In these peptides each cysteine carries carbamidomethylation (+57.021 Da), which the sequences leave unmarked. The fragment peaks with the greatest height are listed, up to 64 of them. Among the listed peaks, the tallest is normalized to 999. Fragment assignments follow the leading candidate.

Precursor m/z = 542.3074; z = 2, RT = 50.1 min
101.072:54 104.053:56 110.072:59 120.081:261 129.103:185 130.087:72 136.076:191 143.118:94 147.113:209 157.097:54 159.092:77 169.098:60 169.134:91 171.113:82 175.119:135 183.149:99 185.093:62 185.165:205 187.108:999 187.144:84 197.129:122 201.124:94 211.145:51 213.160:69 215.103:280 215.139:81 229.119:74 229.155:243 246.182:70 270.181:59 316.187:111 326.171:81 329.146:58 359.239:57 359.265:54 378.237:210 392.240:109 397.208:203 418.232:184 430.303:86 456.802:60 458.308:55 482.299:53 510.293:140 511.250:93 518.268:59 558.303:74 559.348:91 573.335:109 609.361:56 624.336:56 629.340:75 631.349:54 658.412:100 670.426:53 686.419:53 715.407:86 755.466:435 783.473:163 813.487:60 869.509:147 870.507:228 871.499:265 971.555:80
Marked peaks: 147.113 [y1]; 246.182 [y2]; 359.265 [y3]; 430.303 [y4]; 559.348 [y5]; 658.412 [y6]; 755.466 [y7]; 378.237 [y7(2+)]; 869.509 [y8]; 215.103 [b2]; 329.146 [b3]; 129.103 [y1-H2O]; 130.087 [y1-NH3]; 229.155 [y2-NH3]; 187.108 [a2]; 326.171 [int(PVE)]; 397.208 [int(PVEA)]; 510.293 [int(PVEAI)]; 609.361 [int(PVEAIV)]
Proposed sequence: DVNPVEAIVK
Reliability: high
Next best: n/a
Molecular formula: C48H82N12O16
Mass error: +2.8 ppm
Backbone bonds with an ion: 8 of 9
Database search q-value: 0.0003
Source protein: Uncharacterized protein LOC116289900 (LOC116289900, A0A6P8HAR1)
Position in protein: 239-248
Peptide ends: one end was not made by the enzyme

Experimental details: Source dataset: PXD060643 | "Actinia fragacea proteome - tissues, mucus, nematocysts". The material is from Actinia fragacea. Recorded for this sample: extract: SDT buffer protein extract, trypsin digest. The protein sample was treated with trypsin for digestion. Instrument: Q Exactive HF (fragmentation by HCD).